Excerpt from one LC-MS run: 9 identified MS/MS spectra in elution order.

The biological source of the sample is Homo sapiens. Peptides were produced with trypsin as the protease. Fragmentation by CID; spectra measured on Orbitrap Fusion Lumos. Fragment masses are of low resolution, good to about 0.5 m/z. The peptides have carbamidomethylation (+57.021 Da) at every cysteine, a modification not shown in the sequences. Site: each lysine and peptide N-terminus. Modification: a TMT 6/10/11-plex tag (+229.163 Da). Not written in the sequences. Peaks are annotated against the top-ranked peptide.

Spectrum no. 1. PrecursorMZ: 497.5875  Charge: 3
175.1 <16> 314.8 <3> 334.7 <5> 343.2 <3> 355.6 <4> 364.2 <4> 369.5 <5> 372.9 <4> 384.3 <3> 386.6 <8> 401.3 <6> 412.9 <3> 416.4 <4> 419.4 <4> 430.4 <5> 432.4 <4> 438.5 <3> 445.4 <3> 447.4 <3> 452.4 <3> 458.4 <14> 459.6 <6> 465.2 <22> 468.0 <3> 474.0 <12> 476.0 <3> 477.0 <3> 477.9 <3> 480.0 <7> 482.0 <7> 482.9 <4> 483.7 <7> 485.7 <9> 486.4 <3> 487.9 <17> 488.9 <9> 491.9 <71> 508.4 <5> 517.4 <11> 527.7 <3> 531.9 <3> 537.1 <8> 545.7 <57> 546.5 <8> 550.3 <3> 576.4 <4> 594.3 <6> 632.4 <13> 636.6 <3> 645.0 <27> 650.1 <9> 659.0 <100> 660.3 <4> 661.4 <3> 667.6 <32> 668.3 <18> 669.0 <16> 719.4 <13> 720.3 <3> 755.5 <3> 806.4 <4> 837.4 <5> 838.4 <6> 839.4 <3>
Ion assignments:
y(1) +R	175.1
y(3) +PE	401.3
y(4) +G	458.4
y(6) +SS	632.4
y(7) +S	719.4
y(8) +S	806.4
y(9)(2+) +G	432.4
b(7)(2+)	474.0
b(8)(2+) +S	517.4
b(9)(2+) +G	545.7
b(11)(2+) +PE	659.0
b(4)-H2O	667.6
b(9)-H2O(2+)	537.1
b(11)-H2O(2+)	650.1
a(2)	486.4
b(7)-H2O(2+) or b(7)-NH3(2+)	465.2
precursor-H2O(3+)	491.9
y(7) M+1	720.3
Putative IDs:
1. RQNGSSSSGPER: 99%
Mods: only the fixed ones
Monoisotopic mass: 1489.7436 Da
Intensity explained: 60%
Protein: Protein SPT2 homolog (SPTY2D1, Q68D10)
Neutral mass: 1489.741 Da

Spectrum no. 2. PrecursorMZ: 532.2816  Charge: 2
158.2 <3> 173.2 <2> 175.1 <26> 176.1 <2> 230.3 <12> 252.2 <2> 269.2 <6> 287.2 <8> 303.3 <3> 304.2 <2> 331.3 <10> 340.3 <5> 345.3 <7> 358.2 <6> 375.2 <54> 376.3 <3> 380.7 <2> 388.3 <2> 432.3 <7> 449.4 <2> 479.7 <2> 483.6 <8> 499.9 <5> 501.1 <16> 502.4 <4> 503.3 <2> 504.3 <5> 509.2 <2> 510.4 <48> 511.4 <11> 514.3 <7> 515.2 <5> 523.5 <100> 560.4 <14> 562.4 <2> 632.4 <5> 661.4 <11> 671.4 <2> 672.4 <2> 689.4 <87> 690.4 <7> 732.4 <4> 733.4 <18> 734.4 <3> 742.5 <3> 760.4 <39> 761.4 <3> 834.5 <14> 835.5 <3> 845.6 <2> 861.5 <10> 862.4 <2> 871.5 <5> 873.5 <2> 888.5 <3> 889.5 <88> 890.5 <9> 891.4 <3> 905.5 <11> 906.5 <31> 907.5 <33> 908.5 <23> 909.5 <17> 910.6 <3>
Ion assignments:
y(1) +R	175.1
y(2) +E	304.2
y(3) +A	375.2
y(4) +E	504.3
y(5) +Q	632.4
y(6) +T	733.4
b(1) +T	331.3
b(2) +T	432.3
b(3) +Q	560.4
b(4) +E	689.4
b(5) +A	760.4
b(6) +E	889.5
y(1)-NH3	158.2
y(2)-NH3	287.2
b(4)-H2O	671.4
b(5)-H2O	742.5
b(6)-H2O	871.5
a(1)	303.3
a(4)	661.4
a(5)	732.4
a(6)	861.5
precursor-H2O(2+)	523.5
y(3) M+1	376.3
b(4) M+1	690.4
y(6) M+1	734.4
b(5) M+1	761.4
b(6) M+1	890.5
Putative IDs:
1. TTQEAER: 99%
Mods: only the fixed ones
Monoisotopic mass: 1062.5508 Da
Intensity explained: 63%
Protein: Periphilin-1 (PPHLN1, Q8NEY8)
Neutral mass: 1062.549 Da

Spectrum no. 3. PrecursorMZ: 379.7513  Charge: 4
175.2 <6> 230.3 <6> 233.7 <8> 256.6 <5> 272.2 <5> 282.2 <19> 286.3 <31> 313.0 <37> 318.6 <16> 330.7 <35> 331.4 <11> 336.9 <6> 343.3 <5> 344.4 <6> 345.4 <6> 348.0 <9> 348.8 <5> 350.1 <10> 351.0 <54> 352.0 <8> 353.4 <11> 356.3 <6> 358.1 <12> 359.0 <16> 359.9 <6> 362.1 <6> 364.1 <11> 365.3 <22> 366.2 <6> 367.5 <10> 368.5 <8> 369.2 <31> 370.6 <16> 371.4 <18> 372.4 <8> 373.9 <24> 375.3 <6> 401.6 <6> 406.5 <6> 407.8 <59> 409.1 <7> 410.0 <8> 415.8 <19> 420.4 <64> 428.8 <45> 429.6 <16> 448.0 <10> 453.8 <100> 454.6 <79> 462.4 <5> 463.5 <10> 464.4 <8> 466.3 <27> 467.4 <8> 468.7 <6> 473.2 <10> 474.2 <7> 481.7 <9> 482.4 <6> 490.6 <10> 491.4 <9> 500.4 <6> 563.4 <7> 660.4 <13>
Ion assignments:
y(1) +R	175.2
y(2) +P	272.2
y(3) +P	369.2
y(4) +P	466.3
y(4)(2+)	233.7
y(5) +P	563.4
y(5)(2+)	282.2
y(6) +P	660.4
y(6)(2+)	330.7
b(1) +L	343.3
b(3)(2+) +KR	428.8
b(2)(2+) or b(5)(3+)	351.0
y(4) M+1	467.4
Putative IDs:
1. LKRPPPPPR: 99%
Mods: only the fixed ones
Monoisotopic mass: 1514.9815 Da
Intensity explained: 25%
Protein: NHS-like protein 3 (NHSL3, Q9P206)
Neutral mass: 1514.976 Da

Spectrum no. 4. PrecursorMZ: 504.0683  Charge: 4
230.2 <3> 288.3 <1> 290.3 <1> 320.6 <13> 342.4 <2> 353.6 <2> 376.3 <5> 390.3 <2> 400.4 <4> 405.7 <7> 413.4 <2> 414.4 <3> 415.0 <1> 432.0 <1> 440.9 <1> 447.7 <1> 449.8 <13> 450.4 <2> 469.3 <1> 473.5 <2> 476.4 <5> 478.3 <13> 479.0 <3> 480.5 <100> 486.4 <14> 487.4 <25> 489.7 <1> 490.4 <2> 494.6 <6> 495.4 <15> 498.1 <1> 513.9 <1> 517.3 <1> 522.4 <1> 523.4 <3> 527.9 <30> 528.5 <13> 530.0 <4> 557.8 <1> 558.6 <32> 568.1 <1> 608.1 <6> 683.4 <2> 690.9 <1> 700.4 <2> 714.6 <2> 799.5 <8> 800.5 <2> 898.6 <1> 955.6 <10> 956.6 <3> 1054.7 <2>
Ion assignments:
y(1) +K	376.3
y(4)(2+) +PEK	480.5
y(5)(2+) +V	530.0
y(6)(2+) +G	558.6
y(7)(2+) +V	608.1
y(7)(3+)	405.7
b(4)	700.4
b(5) +V	799.5
b(6)(2+) +V	449.8
b(7) +G	955.6
b(7)(2+)	478.3
b(8)(2+) +V	527.9
b(5) M+1	800.5
b(7) M+1	956.6
Putative IDs:
1. ILEDVVGVPEKK: 99%
Mods: only the fixed ones
Monoisotopic mass: 2012.2490 Da
Intensity explained: 62%
Protein: Targeting protein for Xklp2 (TPX2, Q9ULW0)
Neutral mass: 2012.244 Da

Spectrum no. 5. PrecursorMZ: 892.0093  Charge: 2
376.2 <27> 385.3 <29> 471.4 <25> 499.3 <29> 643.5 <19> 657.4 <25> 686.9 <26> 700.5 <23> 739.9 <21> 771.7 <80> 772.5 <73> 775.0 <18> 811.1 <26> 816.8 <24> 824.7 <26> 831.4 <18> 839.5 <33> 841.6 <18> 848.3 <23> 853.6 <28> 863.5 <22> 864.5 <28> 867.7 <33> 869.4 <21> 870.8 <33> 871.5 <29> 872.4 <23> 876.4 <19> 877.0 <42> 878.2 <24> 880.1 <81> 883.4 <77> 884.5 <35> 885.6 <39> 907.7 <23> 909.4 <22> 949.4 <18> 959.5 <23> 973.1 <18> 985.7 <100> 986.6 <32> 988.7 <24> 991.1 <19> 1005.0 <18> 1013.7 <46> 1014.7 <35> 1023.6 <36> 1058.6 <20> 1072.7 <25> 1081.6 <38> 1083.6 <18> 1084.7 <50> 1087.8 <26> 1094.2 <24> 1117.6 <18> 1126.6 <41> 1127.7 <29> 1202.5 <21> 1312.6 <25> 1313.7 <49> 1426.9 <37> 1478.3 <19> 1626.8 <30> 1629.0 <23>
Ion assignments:
y(6)	700.5
y(7) +A	771.7
y(9) +EL	1013.7
y(10) +I	1126.6
y(11) +W	1312.6
b(2) +QL	471.4
b(3) +W	657.4
b(7)	1083.6
y(3)-H2O	385.3
a(5)	871.5
precursor-H2O(2+)	883.4
y(9) M+1	1014.7
y(10) M+1	1127.7
Putative IDs:
1. QLWIELAPLSMPR: 98%
Mods: only the fixed ones
Monoisotopic mass: 1782.0065 Da
Intensity explained: 24%
Protein: Gigaxonin (GAN, Q9H2C0)
Neutral mass: 1782.004 Da

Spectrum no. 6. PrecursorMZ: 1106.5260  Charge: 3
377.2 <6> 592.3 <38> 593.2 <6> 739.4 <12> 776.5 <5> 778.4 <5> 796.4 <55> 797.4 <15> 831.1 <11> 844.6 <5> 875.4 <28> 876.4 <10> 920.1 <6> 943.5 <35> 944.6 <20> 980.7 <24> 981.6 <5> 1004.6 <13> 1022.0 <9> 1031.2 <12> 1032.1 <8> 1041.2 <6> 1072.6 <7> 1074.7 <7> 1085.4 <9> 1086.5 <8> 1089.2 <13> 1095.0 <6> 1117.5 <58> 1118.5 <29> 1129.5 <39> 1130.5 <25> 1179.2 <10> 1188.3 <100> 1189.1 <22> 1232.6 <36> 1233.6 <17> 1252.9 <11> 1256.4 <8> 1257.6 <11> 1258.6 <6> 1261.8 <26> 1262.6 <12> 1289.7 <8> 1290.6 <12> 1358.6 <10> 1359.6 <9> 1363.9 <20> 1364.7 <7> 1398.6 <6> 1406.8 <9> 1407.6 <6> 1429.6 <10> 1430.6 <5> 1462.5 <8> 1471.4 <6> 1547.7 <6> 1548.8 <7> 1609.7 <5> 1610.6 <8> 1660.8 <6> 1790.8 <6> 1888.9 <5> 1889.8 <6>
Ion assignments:
y(3) +SDR	377.2
y(5) +SQ	592.3
y(6) +F	739.4
y(7) +G	796.4
y(8) +F	943.5
y(9) +W	1129.5
y(10) +Q	1257.6
y(11) +T	1358.6
y(12) +A	1429.6
b(5)	776.5
b(6) +V	875.4
b(7) +E	1004.6
b(8) +I	1117.5
b(9) +D	1232.6
b(12) +PSM	1547.7
b(13) +L	1660.8
b(13)(2+)	831.1
b(15) +EV	1888.9
b(16)(2+) +A	980.7
b(17)(2+) +T	1031.2
b(18)(2+) +Q	1095.0
b(19)(2+) +W	1188.3
b(20)(2+) +F	1261.8
b(21)(2+) +G	1290.6
b(22)(2+) +F	1363.9
b(24)(2+) +SQ	1471.4
y(7)-H2O	778.4
b(17)-H2O(2+)	1022.0
b(19)-H2O(2+)	1179.2
b(20)-H2O(2+)	1252.9
y(5) M+1	593.2
y(7) M+1	797.4
b(6) M+1	876.4
y(8) M+1	944.6
b(8) M+1	1118.5
y(9) M+1	1130.5
b(9) M+1	1233.6
y(10) M+1	1258.6
y(11) M+1	1359.6
y(12) M+1	1430.6
b(15) M+1	1889.8
Putative IDs:
1. SCIDAVEIDPSMLEVATQWFGFSQSDR: 99%
Mods: only the fixed ones
Monoisotopic mass: 3316.5583 Da
Intensity explained: 81%
Protein: eEF1A lysine and N-terminal methyltransferase (METTL13, Q8N6R0)
Neutral mass: 3316.556 Da

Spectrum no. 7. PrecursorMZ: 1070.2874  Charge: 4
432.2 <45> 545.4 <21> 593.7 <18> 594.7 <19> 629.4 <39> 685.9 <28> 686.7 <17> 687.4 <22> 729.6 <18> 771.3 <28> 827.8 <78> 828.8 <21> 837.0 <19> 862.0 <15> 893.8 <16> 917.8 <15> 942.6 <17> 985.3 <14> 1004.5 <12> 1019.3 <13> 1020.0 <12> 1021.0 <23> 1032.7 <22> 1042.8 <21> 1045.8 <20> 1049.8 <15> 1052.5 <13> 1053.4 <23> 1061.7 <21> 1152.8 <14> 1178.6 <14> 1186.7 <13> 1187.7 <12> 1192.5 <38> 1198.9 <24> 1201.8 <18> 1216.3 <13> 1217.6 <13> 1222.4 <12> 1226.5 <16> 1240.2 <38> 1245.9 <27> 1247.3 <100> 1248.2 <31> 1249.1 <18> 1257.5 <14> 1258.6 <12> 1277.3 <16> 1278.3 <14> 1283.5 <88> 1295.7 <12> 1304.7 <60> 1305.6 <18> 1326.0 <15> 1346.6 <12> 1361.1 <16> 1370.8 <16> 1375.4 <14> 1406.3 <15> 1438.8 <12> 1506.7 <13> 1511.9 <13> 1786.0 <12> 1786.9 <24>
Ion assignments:
y(3) +PCR	432.2
y(4) +L	545.4
y(6) +AA	687.4
y(13)	1511.9
y(17)(2+)	985.3
y(18)(2+) +D	1042.8
y(21)(2+) +NPT	1198.9
y(22)(2+) +P	1247.3
y(24)(2+) +LN	1361.1
b(8)	1186.7
b(9)(2+) +A	629.4
b(10) +L	1370.8
b(14)	1786.0
y(11)-H2O	1217.6
b(23)-H2O(2+)	1375.4
b(8) M+1	1187.7
Putative IDs:
1. VTEELWQAALSTLNPNPTDSCPLYLNYATVAALPCR: 90%
Mods: only the fixed ones
Monoisotopic mass: 4277.1340 Da
Intensity explained: 27%
Protein: Probable aminopeptidase NPEPL1 (NPEPL1, Q8NDH3)
Neutral mass: 4277.120 Da

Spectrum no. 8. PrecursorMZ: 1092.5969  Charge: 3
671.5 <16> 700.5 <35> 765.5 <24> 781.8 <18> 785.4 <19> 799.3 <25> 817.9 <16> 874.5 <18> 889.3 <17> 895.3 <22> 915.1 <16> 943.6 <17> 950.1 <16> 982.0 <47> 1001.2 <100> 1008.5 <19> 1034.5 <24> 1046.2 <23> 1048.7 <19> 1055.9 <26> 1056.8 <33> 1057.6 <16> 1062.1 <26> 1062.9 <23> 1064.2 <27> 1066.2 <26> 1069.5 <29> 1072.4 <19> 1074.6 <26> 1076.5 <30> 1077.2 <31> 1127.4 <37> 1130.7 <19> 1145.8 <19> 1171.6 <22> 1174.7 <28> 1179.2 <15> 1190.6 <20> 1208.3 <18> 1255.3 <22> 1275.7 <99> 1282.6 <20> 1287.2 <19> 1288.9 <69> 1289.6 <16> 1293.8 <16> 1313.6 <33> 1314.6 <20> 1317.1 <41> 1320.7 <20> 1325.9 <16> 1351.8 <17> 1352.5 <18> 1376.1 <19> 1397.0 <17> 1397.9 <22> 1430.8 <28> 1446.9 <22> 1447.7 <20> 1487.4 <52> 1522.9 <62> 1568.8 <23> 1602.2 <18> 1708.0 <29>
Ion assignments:
y(7)	700.5
y(8) +V	799.3
y(10) +QE	1056.8
y(11) +A	1127.4
y(12) +W	1313.6
y(16)	1708.0
y(19)(2+) +PPV	1001.2
b(10)	1275.7
b(13) +PPV	1568.8
b(17)(2+)	982.0
b(20)(2+) +WAQ	1174.7
b(22)(2+) +EV	1288.9
b(23)(2+) +G	1317.1
b(25)(2+) +QV	1430.8
b(26)(2+) +L	1487.4
b(27)(2+) +A	1522.9
b(18)-H2O(2+)	1066.2
y(10) M+1	1057.6
Putative IDs:
1. HPALPAMVNDPPVPALLWAQEVGQVLAGR: 99%
Mods: only the fixed ones
Monoisotopic mass: 3274.7852 Da
Intensity explained: 46%
Protein: Isoform 3 of Seipin (BSCL2, Q96G97-4)
Neutral mass: 3274.769 Da

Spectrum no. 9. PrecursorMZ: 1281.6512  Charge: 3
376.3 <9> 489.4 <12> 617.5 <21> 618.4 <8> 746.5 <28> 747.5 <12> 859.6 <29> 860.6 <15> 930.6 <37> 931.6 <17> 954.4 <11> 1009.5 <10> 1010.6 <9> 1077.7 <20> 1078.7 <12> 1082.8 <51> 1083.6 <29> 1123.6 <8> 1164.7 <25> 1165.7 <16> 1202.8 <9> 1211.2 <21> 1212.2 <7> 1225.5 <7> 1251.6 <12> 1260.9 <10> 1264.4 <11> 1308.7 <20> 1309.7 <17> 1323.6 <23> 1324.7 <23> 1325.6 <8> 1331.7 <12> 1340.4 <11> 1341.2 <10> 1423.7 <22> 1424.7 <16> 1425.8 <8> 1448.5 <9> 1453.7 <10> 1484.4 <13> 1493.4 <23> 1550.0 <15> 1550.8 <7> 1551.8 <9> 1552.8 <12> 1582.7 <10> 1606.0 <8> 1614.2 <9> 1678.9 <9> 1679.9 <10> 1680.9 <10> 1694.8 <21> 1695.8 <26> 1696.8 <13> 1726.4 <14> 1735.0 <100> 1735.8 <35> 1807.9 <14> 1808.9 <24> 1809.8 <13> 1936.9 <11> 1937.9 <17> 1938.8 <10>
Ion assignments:
y(1) +K	376.3
y(2) +L	489.4
y(3) +Q	617.5
y(4) +E	746.5
y(5) +L	859.6
y(6) +A	930.6
y(7) +F	1077.7
y(8) +S	1164.7
y(10) +GS	1308.7
y(11) +D	1423.7
y(12) +Q	1551.8
y(13) +Q	1679.9
y(15)(2+) +NL	954.4
y(20)(2+)	1260.9
y(24)(2+)	1453.7
b(7)	1009.5
b(8) +N	1123.6
b(10) +TV	1323.6
b(13) +EEI	1694.8
b(14) +I	1807.9
b(15) +E	1936.9
b(17)(2+) +NL	1082.8
b(22)(2+)	1340.4
b(27)(2+)	1614.2
y(9) or y(20)-H2O(2+)	1251.6
y(3) M+1	618.4
y(4) M+1	747.5
y(5) M+1	860.6
y(6) M+1	931.6
y(7) M+1	1078.7
y(8) M+1	1165.7
y(10) M+1	1309.7
b(10) M+1	1324.7
y(13) M+1	1680.9
b(13) M+1	1695.8
Putative IDs:
1. INSCFSANTVEEIIENLQQDGSSFALEQLK: 99%
Mods: only the fixed ones
Monoisotopic mass: 3841.9450 Da
Intensity explained: 56%
Protein: 3-hydroxyisobutyryl-CoA hydrolase, mitochondrial (HIBCH, Q6NVY1)
Neutral mass: 3841.932 Da